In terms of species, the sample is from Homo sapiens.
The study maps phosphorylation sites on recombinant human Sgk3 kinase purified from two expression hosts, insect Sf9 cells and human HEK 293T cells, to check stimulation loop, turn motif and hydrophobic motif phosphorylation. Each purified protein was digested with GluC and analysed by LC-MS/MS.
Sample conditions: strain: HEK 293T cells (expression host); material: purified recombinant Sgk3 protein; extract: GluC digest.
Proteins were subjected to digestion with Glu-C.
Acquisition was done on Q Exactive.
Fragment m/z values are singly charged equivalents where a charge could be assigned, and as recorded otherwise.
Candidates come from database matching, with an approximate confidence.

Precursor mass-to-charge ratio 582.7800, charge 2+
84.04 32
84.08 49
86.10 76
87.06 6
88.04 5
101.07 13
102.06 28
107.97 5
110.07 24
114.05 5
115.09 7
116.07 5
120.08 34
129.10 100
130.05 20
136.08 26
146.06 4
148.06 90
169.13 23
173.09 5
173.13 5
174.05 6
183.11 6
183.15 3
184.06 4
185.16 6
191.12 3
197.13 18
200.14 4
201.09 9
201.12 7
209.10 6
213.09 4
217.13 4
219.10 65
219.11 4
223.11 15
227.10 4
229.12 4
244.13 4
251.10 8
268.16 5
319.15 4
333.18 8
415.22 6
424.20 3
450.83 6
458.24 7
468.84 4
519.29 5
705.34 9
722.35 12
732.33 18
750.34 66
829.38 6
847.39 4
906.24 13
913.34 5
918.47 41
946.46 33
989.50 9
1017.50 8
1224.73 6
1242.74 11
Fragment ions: 148.06 is y1 +E, 219.10 is y2 +A, 415.22 is y4 +PV, 114.05 is b1 +[Acetyl]-A, 458.24 is b4 +TSR, 750.34 is b6 +YE, 847.39 is b7 +P, 424.20 is b7^2+, 946.46 is b8 +V, 1017.50 is b9 +A, 130.05 is y1-H2O, 201.09 is y2-H2O, 732.33 is b6-H2O, 829.38 is b7-H2O, 722.35 is a6, 918.47 is a8, 989.50 is a9, 268.16 is internal PVA, 84.04 is immonium E-H2O, 102.06 is immonium E, 136.08 is immonium Y
What it could be:
  [Acetyl]-ATSRYEPVAE	confident
Modified residues: acetylation on the N-terminus | Molecular formula: C50H77N13O19 | Theoretical neutral mass: 1163.5459 Da | Precursor error: -0.4 ppm | Explained intensity: 48% | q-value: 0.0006 | Protein's organism: Homo sapiens | Neutral mass: 1163.545 Da | Stretches of unproven order: T2-R4, Y5-E6